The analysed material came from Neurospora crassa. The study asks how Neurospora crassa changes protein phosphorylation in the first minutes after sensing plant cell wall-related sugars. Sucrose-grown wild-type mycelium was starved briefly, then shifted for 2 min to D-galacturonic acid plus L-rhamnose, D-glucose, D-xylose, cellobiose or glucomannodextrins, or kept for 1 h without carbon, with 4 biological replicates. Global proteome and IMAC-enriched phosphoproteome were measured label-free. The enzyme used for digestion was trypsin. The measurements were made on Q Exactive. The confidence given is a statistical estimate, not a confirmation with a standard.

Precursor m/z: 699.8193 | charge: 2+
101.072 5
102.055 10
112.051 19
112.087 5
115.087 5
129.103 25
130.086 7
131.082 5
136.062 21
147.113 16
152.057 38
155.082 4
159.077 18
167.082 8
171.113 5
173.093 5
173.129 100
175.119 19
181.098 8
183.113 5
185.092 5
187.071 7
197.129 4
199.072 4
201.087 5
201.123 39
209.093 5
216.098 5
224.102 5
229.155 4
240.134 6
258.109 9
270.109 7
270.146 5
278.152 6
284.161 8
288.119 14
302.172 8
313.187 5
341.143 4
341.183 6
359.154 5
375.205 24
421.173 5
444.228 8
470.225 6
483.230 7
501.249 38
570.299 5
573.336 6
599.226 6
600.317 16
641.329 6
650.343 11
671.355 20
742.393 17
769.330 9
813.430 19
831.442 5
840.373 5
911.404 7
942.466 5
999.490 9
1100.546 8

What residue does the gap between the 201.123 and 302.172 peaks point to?
The gap amounts to 101.049; the matching residue is threonine (T) at residue mass 101.048.

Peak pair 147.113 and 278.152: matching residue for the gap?
A gap of 131.039 fits methionine (M), residue mass 131.040.

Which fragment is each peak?
a(2)+ 173.129
b(2)+ 201.123
y(5)-H3PO4+ 501.249
y(1)-H2O+ 129.103
y(3)+ 375.205
y(7)-H3PO4+ 671.355
y(9)-H3PO4+ 813.430
TG internal 159.077
y(8)-H3PO4+ 742.393
y(1)+ 147.113
y(6)-H3PO4+ 600.317
TGE internal 288.119
immonium E 102.055
y(7)+ 769.330
GEA internal 258.109
y(11)-H3PO4+ 999.490
y(12)-H3PO4+ 1100.546
y(4)-H3PO4+ 444.228
b(3)+ 302.172
b(3)-H2O+ 284.161
y(1)-NH3+ 130.086
TGE-H2O internal 270.109
GE internal 187.071
y(9)+ 911.404
b(4)-H2O+ 341.183
y(5)+ 599.226
b(5)-H2O+ 470.225
y(2)+ 278.152
EA internal 201.087
AAAV internal 313.187
AV internal 171.113
TGEA internal 359.154
EA-CO internal 173.093
y(8)+ 840.373
b(2)-H2O+ 183.113
y(10)-H3PO4+ 942.466
TG-CO internal 131.082

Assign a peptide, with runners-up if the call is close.
SLTGEAAAVGS[Phospho]PMK - very strong